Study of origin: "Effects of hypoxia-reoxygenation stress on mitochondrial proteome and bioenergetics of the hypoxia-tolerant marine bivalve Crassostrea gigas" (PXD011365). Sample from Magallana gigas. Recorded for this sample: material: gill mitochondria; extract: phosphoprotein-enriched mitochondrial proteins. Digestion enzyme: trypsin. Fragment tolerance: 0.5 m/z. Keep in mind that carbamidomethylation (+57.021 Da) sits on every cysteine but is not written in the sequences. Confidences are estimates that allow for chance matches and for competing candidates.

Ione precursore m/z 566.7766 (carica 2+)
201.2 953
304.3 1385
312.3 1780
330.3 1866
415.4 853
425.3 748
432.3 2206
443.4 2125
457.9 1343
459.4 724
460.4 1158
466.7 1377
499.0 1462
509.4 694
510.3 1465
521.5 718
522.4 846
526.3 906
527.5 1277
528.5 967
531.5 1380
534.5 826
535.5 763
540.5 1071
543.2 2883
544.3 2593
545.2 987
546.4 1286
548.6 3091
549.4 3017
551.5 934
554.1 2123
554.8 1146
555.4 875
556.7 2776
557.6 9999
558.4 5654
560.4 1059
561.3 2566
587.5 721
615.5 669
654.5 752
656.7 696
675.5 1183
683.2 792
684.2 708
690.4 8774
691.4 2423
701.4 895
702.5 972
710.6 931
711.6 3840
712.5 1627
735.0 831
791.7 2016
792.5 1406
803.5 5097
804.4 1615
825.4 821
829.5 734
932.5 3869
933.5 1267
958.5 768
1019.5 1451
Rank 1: LSELEEQER
Assignment confidence: firm, 99%
Close rivals: -
Elemental formula: C46H77N13O20
Precursor error: -1.9 ppm
Intensity explained: 45%
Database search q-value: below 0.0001
Residues whose order the peaks leave open: none
Matched peaks: {"y2 +ER": 304.3, "y3 +Q": 432.3, "y4 +E": 561.3, "y5 +E": 690.4, "y6 +L": 803.5, "y7 +E": 932.5, "y8 +S": 1019.5, "y8^2+": 510.3, "b2 +LS": 201.2, "b3 +E": 330.3, "b4 +L": 443.4, "b6 +EE": 701.4, "b7 +Q": 829.5, "b8 +E": 958.5, "b3-18": 312.3, "b4-18": 425.3, "prec-18^2+": 557.6, "y5 M+1": 691.4, "y6 M+1": 804.4, "y7 M+1": 933.5}